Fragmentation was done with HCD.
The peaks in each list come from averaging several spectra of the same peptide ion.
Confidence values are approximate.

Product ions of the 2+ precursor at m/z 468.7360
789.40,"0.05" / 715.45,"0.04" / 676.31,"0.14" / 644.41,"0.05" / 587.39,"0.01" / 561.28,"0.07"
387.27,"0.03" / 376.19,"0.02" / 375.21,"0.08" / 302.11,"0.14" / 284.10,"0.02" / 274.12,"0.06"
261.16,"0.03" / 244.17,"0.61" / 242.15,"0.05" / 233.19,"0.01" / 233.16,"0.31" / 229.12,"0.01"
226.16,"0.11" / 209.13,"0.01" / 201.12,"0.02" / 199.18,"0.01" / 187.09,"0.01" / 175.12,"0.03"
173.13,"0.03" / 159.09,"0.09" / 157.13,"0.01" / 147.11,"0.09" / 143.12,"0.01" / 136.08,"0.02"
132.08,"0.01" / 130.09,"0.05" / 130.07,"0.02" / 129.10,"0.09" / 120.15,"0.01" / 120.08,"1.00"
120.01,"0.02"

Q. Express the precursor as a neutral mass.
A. In daltons, 935.457, from (m/z − 1.00728) × 2.

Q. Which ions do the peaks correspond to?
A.
| m/z | ion |
|---|---|
| 120.08 | imm(F) |
| 129.10 | y1-H2O |
| 130.09 | y1-NH3 |
| 147.11 | y1 |
| 159.09 | imm(W) |
| 201.12 | LD-CO internal |
| 226.16 | y2-H2O |
| 229.12 | LD internal |
| 233.16 | a2 |
| 244.17 | y2 |
| 261.16 | b2 |
| 274.12 | DW-CO internal |
| 302.11 | DW internal |
| 375.21 | y3 |
| 376.19 | b3 |
| 561.28 | y4 |
| 676.31 | y5 |
| 789.40 | y6 |

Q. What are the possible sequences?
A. FLDWMPK (prob. 99%)

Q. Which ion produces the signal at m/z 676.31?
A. At m/z 676.31 the ion is y5, which denotes the last 5 residues (DWMPK), charge 1+.